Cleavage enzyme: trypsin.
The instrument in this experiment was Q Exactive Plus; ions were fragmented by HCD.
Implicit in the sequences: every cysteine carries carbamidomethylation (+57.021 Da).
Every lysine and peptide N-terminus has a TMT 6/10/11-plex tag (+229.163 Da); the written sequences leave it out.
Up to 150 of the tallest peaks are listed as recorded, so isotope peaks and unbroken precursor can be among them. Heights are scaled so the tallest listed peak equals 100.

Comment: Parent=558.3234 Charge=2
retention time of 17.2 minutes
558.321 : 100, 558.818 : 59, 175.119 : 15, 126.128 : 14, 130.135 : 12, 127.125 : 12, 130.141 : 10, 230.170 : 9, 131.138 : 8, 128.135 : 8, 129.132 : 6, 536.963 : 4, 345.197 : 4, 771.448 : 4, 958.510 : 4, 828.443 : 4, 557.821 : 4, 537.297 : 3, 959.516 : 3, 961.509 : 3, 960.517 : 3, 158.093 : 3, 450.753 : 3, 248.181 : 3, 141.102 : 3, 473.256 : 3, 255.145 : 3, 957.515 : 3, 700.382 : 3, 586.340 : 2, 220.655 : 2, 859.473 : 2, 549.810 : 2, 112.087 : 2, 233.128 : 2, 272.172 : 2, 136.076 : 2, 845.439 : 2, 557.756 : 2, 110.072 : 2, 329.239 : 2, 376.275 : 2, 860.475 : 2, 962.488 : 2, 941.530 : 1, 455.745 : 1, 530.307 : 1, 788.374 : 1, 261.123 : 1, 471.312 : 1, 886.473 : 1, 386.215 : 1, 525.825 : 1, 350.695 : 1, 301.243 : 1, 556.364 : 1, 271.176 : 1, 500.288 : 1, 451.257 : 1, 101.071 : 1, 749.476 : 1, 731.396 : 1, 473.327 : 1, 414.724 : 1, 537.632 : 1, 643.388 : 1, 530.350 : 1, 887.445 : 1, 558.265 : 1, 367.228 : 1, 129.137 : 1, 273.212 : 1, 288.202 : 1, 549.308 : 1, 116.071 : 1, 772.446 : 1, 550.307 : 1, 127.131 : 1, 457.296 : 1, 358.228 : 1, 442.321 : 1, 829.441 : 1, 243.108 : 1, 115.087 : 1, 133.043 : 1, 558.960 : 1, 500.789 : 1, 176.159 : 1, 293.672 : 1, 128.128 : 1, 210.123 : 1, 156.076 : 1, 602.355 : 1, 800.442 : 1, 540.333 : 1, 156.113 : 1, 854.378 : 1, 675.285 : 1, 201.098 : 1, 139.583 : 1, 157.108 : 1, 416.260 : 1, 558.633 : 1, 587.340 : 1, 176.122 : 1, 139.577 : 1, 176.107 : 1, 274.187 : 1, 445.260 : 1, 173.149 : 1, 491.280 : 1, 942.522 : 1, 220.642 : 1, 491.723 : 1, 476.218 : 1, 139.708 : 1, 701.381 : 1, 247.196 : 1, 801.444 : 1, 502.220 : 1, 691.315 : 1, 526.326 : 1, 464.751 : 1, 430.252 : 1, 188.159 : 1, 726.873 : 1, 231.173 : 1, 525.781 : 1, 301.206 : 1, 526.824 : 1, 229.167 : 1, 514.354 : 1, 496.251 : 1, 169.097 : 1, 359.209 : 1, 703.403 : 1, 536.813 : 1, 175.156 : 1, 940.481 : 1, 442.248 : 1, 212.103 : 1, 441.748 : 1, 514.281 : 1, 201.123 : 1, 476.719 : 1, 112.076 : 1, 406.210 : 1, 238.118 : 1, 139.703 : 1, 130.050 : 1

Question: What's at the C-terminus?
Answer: Arginine (R).

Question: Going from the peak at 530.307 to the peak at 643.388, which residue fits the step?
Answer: The spacing comes out at 113.081. That corresponds to leucine or isoleucine (L/I), residue mass 113.084.

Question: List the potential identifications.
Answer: DQINQLR
Confidence in the match: 0.99

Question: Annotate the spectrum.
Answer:
m/z 101.071: imm(Q)
m/z 112.087: imm(R-NH3)
m/z 126.128: reporter ion
m/z 127.125: reporter ion
m/z 127.131: reporter ion
m/z 128.128: reporter ion
m/z 128.135: reporter ion
m/z 129.132: reporter ion
m/z 129.137: reporter ion
m/z 130.135: reporter ion
m/z 130.141: reporter ion
m/z 131.138: reporter ion
m/z 157.108: y1-H2O+
m/z 158.093: y1-NH3+
m/z 175.119: y1+
m/z 176.122: y1+ isotope
m/z 230.170: cleaved tag
m/z 231.173: cleaved tag isotope
m/z 271.176: y2-NH3+
m/z 288.202: y2+
m/z 345.197: b1+
m/z 416.260: y3+
m/z 445.260: a2+
m/z 473.256: b2+
m/z 530.307: y4+
m/z 549.810: p-NH3++
m/z 550.307: p-NH3++ isotope
m/z 558.321: p++
m/z 558.818: p++ isotope
m/z 586.340: b3+
m/z 587.340: b3+ isotope
m/z 643.388: y5+
m/z 700.382: b4+
m/z 701.381: b4+ isotope
m/z 771.448: y6+
m/z 772.446: y6+ isotope
m/z 800.442: a5+
m/z 801.444: a5+ isotope
m/z 828.443: b5+
m/z 829.441: b5+ isotope
m/z 941.530: b6+
Probable co-eluting peptide: VICENPR (2+, m/z 558.81): y2+ 272.172, y3+ 386.215, b2+ 442.321, b3+ 602.355, y5+ 675.285, b4+ 731.396, y6+ 788.374, b5+ 845.439